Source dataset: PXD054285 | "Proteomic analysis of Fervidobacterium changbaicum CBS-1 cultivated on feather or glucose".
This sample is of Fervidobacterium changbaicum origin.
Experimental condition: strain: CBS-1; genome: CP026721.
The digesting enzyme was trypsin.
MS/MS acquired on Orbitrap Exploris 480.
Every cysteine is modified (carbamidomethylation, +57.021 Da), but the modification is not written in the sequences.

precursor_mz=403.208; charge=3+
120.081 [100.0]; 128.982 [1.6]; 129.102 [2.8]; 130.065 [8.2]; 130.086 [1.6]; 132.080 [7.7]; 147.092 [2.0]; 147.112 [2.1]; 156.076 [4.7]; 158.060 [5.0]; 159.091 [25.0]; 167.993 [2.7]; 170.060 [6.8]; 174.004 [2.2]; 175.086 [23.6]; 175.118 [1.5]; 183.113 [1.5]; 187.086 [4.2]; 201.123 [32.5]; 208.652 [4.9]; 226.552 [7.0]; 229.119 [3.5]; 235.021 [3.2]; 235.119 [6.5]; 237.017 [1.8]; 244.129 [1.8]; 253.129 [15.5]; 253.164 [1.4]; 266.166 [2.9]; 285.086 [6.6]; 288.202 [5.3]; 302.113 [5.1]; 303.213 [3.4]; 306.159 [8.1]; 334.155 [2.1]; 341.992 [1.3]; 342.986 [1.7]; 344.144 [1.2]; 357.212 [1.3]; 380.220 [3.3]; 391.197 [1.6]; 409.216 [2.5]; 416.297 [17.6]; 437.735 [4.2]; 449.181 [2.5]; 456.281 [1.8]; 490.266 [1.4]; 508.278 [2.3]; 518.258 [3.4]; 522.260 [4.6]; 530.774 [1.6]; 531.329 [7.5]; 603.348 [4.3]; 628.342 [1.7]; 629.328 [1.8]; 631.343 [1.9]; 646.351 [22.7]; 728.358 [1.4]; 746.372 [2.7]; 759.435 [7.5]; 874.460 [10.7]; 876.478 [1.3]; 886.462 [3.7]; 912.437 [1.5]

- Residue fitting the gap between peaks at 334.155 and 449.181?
  Taking the difference yields 115.026, in agreement with aspartate (D), residue mass 115.027.

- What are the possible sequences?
  FWDIDDIRK
Confidence: 99%
Other possibilities: none

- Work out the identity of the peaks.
  imm F at 120.081; y1-H2O at 129.102; y1-NH3 at 130.086; y1 at 147.112; imm W at 159.091; internal DI-CO at 201.123; y3++ at 208.652; internal DI at 229.119; y4++ at 266.166; internal WD at 302.113; y2 at 303.213; a2 at 306.159; b2 at 334.155; internal DID at 344.144; y6++ at 380.220; y3 at 416.297; y7++ at 437.735; b3 at 449.181; y8++ at 530.774; y4 at 531.329; y5-H2O at 628.342; y5-NH3 at 629.328; y5 at 646.351; y6 at 759.435; y7 at 874.460

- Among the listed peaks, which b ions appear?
  b2 and b3.

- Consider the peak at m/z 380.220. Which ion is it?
  The m/z 380.220 peak is y6++, meaning the last 6 residues (IDDIRK), charge 2+.